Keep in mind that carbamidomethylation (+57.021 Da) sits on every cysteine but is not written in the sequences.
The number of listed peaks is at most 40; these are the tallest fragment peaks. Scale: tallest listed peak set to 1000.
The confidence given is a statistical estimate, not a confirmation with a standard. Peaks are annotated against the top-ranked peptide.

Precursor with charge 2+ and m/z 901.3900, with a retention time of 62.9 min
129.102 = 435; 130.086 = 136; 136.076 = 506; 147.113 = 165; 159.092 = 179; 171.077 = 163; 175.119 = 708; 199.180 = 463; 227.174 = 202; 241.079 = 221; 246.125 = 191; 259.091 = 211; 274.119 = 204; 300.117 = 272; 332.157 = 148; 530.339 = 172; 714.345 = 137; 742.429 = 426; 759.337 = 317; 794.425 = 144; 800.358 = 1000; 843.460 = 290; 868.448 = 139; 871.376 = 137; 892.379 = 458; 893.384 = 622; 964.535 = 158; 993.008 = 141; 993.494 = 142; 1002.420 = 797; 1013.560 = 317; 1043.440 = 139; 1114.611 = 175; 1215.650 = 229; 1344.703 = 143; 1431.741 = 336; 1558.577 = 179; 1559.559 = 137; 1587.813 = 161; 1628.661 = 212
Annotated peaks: nothing assigned
Sequence: no reliable match

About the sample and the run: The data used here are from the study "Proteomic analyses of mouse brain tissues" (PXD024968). Species: Mus musculus. Proteins were digested with trypsin. Fragmentation: HCD; instrument: Q Exactive HF.